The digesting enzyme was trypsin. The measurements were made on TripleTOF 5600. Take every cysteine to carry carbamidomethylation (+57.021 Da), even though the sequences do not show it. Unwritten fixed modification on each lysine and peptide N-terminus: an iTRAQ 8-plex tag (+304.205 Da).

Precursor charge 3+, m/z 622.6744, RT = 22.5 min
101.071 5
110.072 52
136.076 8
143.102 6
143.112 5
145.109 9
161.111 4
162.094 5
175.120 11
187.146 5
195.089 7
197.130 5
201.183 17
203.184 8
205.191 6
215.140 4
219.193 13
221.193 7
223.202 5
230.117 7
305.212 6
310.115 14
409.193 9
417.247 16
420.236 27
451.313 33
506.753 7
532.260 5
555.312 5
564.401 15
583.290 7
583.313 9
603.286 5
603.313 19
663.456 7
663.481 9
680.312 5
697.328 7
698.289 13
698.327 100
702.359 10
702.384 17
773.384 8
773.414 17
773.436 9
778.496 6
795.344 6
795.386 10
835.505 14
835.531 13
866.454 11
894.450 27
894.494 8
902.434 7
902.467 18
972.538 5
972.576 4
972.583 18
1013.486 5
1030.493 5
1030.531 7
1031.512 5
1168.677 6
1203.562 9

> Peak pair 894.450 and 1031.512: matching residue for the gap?
The match is histidine (H): gap 137.062, residue mass 137.059.

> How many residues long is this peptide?
It has 11 residues.

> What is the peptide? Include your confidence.
DYDPVHGDVIK
Probability: 99%
Alternatives: none in contention

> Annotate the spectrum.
{"110.072": "immonium H", "136.076": "immonium Y", "195.089": "int. HG", "197.130": "int. PV", "305.212": "intact tag", "310.115": "int. HGD", "420.236": "b1", "451.313": "y1", "555.312": "a2", "564.401": "y2", "583.313": "b2", "663.481": "y3", "680.312": "b3-H2O", "698.327": "b3", "778.496": "y4", "795.386": "b4", "835.531": "y5", "866.454": "a5", "894.450": "b5", "972.576": "y6", "1013.486": "b6-H2O", "1031.512": "b6", "1168.677": "y8", "1203.562": "b8"}

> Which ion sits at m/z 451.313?
m/z 451.313 = y1; the last residue (K), charge 1+.

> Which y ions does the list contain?
y1, y2, y3, y4, y5, y6 and y8.

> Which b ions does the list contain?
b1, b2, b3, b4, b5, b6 and b8.

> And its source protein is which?
Tyrosine-protein kinase (LYN, A0ABI7XVN4), residues 210 to 220.